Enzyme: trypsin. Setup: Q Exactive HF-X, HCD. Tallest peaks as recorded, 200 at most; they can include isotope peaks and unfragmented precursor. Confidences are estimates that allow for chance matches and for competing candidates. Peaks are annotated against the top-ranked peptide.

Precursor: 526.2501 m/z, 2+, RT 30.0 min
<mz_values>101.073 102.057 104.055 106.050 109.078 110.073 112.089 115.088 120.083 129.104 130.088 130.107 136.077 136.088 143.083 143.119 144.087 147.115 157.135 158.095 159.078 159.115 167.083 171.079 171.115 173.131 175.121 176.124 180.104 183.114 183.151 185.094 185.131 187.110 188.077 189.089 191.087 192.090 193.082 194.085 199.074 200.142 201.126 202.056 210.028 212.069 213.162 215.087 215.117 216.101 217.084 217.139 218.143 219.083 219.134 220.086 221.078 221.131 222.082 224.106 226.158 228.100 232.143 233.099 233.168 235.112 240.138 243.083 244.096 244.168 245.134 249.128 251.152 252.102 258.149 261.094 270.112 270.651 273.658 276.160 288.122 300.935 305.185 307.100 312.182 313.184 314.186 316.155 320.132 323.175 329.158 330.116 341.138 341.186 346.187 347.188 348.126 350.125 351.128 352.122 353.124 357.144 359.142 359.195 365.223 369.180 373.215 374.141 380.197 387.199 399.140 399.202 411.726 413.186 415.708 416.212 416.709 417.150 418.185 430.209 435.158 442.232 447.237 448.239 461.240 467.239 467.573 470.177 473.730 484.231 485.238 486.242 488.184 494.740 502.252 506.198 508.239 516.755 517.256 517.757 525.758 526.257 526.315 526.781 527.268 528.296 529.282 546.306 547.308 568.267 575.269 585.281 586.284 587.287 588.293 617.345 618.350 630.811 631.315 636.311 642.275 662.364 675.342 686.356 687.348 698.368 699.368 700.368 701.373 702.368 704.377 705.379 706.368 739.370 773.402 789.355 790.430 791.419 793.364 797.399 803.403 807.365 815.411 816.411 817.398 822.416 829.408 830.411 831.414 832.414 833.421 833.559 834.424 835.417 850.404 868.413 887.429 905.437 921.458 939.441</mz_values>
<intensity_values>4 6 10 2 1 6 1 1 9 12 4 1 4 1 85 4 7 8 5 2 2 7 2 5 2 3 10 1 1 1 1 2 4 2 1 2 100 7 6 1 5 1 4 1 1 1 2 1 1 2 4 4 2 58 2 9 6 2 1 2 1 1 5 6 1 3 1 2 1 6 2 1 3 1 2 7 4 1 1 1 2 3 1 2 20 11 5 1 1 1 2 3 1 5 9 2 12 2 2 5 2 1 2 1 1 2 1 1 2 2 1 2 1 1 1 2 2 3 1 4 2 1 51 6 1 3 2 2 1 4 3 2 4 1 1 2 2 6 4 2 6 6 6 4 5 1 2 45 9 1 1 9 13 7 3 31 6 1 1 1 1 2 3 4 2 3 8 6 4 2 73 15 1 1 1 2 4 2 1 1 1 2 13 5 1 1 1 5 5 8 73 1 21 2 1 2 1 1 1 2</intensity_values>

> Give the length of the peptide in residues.
Length: 10 residues.

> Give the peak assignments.
y_1 +R 175.121, y_2 +G 232.143, y_3 +N 346.187, y_4 +T 447.237, y_5 +V 546.306, y_5^2 273.658, y_6 +A 617.345, y_7 +S 704.377, y_8 +E 833.421, b_2 +SM 219.083, b_3 +E 348.126, b_4 +S 435.158, b_5 +A 506.198, y_1-NH3 158.095, y_2-NH3 215.117, y_3-NH3 329.158, y_4-NH3 430.209, y_5-H2O 528.296, y_5-NH3 529.282, y_7-NH3 687.348, y_8-H2O 815.411, y_9-H2O^2 473.730, b_3-H2O 330.116, b_4-H2O 417.150, b_5-H2O 488.184, a_2 191.087, a_3 320.132, int(AV-CO) 143.119, int(SA) 159.078, int(AV) 171.115, int(VT-CO) 173.131, int(VT-H2O) 183.114, int(ES-CO) 189.089, int(ES-H2O) 199.074, int(VT) 201.126, int(TN) 216.101, int(ES) 217.084, int(ME-CO) 233.099, int(SAV-H2O) 240.138, int(ME-H2O) 243.083, int(SAV) 258.149, int(ME) 261.094, int(ESA-H2O) 270.112, int(ESA) 288.122, int(SAVT) 359.195, immonium E 102.057, immonium M 104.055, immonium R-NH3 112.089, y_1+i 176.124, a_2+i 192.090, b_2+i 220.086, y_3+i 347.188, y_4+i 448.239, y_5+i 547.308, y_6+i 618.350, y_7+i 705.379, y_8-H2O+i 816.411, y_8+i 834.424

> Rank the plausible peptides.
SMESAVTNGR
ID confidence: 99%

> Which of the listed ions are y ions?
y1, y2, y3, y4, y5, y6, y7 and y8.

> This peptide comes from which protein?
Ribonuclease J (rnj, A0AB35G180, Leuconostoc gelidum), residues 263 to 272 (other genes whose proteins hold it: 1).

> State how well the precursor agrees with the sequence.
Expected m/z 526.2455; deviation +8.8 ppm.